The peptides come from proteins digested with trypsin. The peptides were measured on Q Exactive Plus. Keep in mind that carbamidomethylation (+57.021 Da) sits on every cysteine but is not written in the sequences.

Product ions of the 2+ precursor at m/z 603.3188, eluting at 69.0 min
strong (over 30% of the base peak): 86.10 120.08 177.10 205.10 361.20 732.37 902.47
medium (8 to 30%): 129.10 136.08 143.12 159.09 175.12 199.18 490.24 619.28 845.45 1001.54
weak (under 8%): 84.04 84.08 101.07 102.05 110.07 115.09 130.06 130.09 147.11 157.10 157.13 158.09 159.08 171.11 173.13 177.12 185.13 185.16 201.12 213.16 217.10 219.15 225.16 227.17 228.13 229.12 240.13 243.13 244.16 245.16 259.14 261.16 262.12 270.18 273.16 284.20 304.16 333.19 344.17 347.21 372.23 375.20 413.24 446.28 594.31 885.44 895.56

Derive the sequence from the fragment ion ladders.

The precursor sits at m/z 603.3188 with charge 2+, so the neutral mass is 1204.623 Da.

y series, reading in from the C-terminus, initial value water plus a proton (19.018):
y1 175.12: +156.10 = R
y2 361.20: +186.08 = W
y3 490.24: +129.04 = E
y4 619.28: +129.04 = E
y5 732.37: +113.09 = L/I
y7 902.47: +170.10 = a gap, perhaps A + V, or G + L/I
y8 1001.54: +99.07 = V
Last y ion to whole peptide (MH+): 204.09 = a gap, perhaps F + G

b ladder from the N-terminus, baseline proton = 1.007:
b2 205.10: +204.09 = a gap, perhaps F + G
b3 304.16: +99.06 = V

Combined: [204.09]V[170.10]LEEWR. These steps give only the mass of each gap. Leu and Ile weigh the same, so both are written L.

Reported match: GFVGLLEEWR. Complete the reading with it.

GF weighs 204.090, for the gap of 204.09.
GL weighs 170.106, for the gap of 170.10.
The whole peptide comes to 1204.624 Da, against 1204.623 measured.

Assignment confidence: 99%
Fragment annotation:
* 84.04 = Imm-E-H2O
* 86.10 = Imm-L/I
* 102.05 = Imm-E
* 120.08 = Imm-F
* 129.10 = internal VG-CO
* 143.12 = internal GL-CO
* 157.10 = internal VG
* 158.09 = y1-NH3
* 159.09 = Imm-W
* 171.11 = internal GL
* 175.12 = y1
* 177.10 = a2
* 199.18 = internal LL-CO
* 205.10 = b2
* 227.17 = internal LL
* 243.13 = internal LE
* 270.18 = internal VGL
* 284.20 = internal GLL
* 304.16 = b3
* 344.17 = y2-NH3
* 361.20 = y2
* 413.24 = internal GLLE
* 490.24 = y3
* 594.31 = p-H2O²⁺
* 619.28 = y4
* 732.37 = y5
* 885.44 = y7-NH3
* 902.47 = y7
* 1001.54 = y8